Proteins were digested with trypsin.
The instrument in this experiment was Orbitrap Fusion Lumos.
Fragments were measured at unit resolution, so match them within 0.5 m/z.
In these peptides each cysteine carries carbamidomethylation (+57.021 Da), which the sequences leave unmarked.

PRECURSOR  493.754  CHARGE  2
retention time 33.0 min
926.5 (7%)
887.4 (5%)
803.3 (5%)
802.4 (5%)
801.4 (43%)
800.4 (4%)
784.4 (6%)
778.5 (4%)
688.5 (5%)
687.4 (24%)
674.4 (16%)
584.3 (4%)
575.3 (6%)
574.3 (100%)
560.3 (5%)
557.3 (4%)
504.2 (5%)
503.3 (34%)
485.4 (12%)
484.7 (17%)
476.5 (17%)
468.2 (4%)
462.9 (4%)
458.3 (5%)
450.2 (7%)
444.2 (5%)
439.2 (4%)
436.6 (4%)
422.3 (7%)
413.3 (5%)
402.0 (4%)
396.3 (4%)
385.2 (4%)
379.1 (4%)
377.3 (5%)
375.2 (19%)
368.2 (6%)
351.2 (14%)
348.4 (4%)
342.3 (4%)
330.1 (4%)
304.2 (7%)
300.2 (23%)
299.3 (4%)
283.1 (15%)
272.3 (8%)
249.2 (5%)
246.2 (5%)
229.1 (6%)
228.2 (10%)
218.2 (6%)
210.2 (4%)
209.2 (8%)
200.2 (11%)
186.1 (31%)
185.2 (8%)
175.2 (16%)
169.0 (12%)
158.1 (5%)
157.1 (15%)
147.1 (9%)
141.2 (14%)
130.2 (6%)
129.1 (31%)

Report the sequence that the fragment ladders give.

Neutral mass 985.493 Da (precursor m/z 493.754, 2+).

Here is the y series, read from the C-terminus and starting from water plus a proton (19.018):
y1 175.2: +156.2 = R
y2 304.2: +129.0 = E
y3 375.2: +71.0 = A
y4 503.3: +128.1 = K/Q
y5 574.3: +71.0 = A
y6 687.4: +113.1 = L/I
y7 801.4: +114.0 = N
From the last y ion to the whole peptide (MH+): 185.1 = a gap that could be A + N, or G + K/Q

b ions: N-terminus first, starting mass one proton (1.007):
b2 186.1: +185.1 = a gap that could be A + N, or G + K/Q
b3 300.2: +114.1 = N
b4 413.3: +113.1 = L/I

The steps fix {185.1}NLA(K/Q)AER, where a mass stands for residues that they leave open. Read L as L or I.

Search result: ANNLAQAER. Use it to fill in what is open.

AN weighs 185.080, for the gap of 185.1.
The whole peptide comes to 985.494 Da, against 985.493 measured.

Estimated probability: 99%
Explained peaks: 574.3: y5, 801.4: y7, 503.3: y4, 186.1: b2, 687.4: y6, 300.2: b3, 375.2: y3, 484.7: precursor-18^2, 175.2: y1, 157.1: y1-18, 283.1: b3-17, 169.0: b2-17, 272.3: a3, 304.2: y2, 575.3: y5 iso1, 458.3: y8^2, 802.4: y7 iso1, 413.3: b4, 504.2: y4 iso1, 688.5: y6 iso1, 396.3: b4-17, 385.2: a4, 557.3: y5-17